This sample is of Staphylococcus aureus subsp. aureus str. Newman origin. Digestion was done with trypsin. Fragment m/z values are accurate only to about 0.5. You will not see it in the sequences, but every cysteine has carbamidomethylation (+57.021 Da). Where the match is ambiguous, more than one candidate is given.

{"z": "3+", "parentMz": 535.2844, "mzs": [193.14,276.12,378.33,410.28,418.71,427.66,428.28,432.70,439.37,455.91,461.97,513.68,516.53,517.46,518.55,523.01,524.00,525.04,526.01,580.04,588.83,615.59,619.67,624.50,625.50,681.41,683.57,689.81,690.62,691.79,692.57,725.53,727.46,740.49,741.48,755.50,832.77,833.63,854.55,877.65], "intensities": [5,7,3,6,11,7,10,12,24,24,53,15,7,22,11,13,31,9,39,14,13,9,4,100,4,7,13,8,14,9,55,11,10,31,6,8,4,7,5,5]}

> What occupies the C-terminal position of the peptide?
K (lysine).

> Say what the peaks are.
a2 193.14 | b4-18 410.28 | b4 428.28 | b8^2+ 432.70 | y8^2+ 439.37 | y10^2+ 524.00 | y11-18^2+ 580.04 | y11^2+ 588.83 | y12-18^2+ 615.59 | y12^2+ 624.50 | y6 683.57 | b13^2+ 689.81 | y13^2+ 692.57 | b14^2+ 725.53 | b7 727.46 | y7 740.49 | y7 M+1 741.48 | y8 877.65

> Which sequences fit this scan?
1) GYK(+8)AEGLHGDITQAK(+8) [99%]

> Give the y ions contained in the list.
y6, y7, y8, y10, y11, y12 and y13.